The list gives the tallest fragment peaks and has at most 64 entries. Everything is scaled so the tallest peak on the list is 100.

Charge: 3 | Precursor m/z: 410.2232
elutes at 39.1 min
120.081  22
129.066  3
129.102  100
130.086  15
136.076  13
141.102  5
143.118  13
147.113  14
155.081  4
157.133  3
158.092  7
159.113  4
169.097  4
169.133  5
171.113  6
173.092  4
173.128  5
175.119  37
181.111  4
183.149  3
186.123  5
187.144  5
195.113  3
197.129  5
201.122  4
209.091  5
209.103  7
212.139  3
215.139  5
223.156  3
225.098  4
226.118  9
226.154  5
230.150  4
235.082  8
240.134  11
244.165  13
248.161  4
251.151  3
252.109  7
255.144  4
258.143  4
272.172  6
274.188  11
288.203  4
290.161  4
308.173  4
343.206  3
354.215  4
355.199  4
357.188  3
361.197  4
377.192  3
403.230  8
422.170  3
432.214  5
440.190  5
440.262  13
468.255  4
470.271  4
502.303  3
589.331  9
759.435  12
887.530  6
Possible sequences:
#1 NHGIGQHIQPK (confidence 0.90)
Chemical formula: C53H85N19O15
Mass error: +0.4 ppm
Precursor neutral mass: 1227.648 Da
Order not fixed by the main ion series: N1-H2, G3-Q9
Assignments: 147.113: y1, 244.165: y2, 252.109: b2, 129.102: y1-H2O, 130.086: y1-NH3, 226.154: y2-H2O, 354.215: y3-H2O, 355.199: y3-NH3, 235.082: b2-NH3
Further peaks fit a co-eluting peptide: VNKKGISVEVR/3 at m/z 410.25, with 175.119: y1, 274.188: y2, 403.230: y3, 589.331: y5, 759.435: y7, 887.530: y8

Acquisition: enzyme=trypsin. Data were collected with HCD fragmentation on Q Exactive.